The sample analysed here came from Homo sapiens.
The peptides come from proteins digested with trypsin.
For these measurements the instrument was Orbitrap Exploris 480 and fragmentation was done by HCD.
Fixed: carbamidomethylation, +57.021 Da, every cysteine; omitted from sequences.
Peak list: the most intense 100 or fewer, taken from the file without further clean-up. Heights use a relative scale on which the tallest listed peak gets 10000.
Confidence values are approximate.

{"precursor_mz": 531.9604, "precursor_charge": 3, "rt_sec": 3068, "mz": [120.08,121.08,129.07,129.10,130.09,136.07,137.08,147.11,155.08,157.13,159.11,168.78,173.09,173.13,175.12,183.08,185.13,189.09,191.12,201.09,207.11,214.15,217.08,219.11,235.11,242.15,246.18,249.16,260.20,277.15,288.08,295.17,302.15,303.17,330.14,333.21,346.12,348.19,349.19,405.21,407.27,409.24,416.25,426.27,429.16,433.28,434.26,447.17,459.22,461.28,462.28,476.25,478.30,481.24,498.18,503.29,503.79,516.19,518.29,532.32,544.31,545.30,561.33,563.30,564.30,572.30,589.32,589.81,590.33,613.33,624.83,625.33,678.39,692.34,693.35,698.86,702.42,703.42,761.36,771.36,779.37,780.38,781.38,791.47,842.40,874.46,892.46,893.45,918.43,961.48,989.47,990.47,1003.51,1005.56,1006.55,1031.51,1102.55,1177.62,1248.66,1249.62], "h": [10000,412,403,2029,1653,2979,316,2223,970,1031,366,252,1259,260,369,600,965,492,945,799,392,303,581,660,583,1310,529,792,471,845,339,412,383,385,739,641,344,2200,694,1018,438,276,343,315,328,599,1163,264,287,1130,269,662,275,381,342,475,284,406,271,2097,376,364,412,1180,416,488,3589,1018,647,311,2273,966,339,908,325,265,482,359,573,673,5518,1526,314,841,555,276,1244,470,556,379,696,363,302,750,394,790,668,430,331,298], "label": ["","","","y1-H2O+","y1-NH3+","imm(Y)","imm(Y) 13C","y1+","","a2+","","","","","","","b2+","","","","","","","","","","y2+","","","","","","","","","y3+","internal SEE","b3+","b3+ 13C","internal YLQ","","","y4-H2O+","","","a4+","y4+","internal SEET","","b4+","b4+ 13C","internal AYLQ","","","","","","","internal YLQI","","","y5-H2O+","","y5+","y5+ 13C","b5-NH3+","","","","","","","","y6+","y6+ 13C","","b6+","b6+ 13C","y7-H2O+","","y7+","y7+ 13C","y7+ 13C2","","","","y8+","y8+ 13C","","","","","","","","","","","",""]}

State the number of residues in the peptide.
The peptide is 14 residues long.

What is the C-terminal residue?
Lysine, K.

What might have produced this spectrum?
LAYLQILSEETSVK (confidence 99%)
Looks chimeric with: EAFAGDDVIRDFLK (3+, m/z 532.60): b2+ = 201.09, y2+ = 260.20, y3+ = 407.27, y5+ = 678.39, y8+ = 1005.56, y10+ = 1177.62